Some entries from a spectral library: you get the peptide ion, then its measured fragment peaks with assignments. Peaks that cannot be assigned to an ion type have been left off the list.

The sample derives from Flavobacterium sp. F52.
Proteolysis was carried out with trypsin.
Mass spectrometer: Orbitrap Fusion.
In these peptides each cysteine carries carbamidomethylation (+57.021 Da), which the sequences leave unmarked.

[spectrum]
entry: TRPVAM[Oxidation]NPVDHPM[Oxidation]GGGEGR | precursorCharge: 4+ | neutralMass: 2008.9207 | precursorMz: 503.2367
#m/z (Th)	I(rel)	ion
241.131	12	b2-NH3
312.156	8	internal PVD
356.673	6	y8-CH4SO^2
388.673	15	y8^2
426.280	23	a4
449.213	19	internal PVDH
454.276	38	b4
457.202	9	y9^2
458.201	10	y5-NH3
497.317	46	a5
506.197	7	y10-NH3^2
515.214	16	y6-NH3
525.313	100	b5
532.245	66	y6
555.236	10	y11-H2O^2
564.246	11	y11^2
580.772	24	y12-CH4SO^2
612.772	41	y12^2
615.284	15	y7-CH4SO
672.346	24	b6
712.334	71	y8-CH4SO
722.391	11	b7-CH4SO
776.333	33	y8
786.383	12	b7
Certainty: firm